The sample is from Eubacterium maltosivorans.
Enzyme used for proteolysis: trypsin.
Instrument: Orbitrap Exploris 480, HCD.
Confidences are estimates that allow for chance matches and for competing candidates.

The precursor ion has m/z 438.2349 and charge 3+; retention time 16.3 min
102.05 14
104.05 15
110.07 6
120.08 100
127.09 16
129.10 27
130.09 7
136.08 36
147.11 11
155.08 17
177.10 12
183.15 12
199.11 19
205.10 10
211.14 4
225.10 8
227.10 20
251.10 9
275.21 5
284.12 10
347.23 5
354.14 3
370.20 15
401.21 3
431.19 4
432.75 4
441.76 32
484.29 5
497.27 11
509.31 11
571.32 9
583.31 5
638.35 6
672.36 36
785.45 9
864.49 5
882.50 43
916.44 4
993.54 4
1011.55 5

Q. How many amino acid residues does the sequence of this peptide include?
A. Its length is 12 residues.

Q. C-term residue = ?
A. Lysine, written K.

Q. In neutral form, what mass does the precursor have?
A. Multiplying (m/z − 1.00728) by 3 gives a neutral mass of 1311.683 Da.

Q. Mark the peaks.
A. {"147.11": "y1", "347.23": "y3", "484.29": "y4", "571.32": "y5", "672.36": "y6", "785.45": "y7", "882.50": "y8", "441.76": "y8^2", "1011.55": "y9", "370.20": "y10^3", "583.31": "y11^2", "205.10": "b2", "431.19": "b4", "129.10": "y1-18", "130.09": "y1-17", "864.49": "y8-18", "432.75": "y8-18^2", "993.54": "y9-18", "497.27": "y9-18^2", "177.10": "a2", "127.09": "int. GP-28", "155.08": "int. GP", "183.15": "int. PI-28", "199.11": "int. PE-28", "211.14": "int. PI", "225.10": "int. SH", "227.10": "int. PE", "284.12": "int. GPE", "102.05": "immonium E", "110.07": "immonium H", "120.08": "immonium F"}

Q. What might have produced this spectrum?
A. FGPEPITSHSLK, probability 99%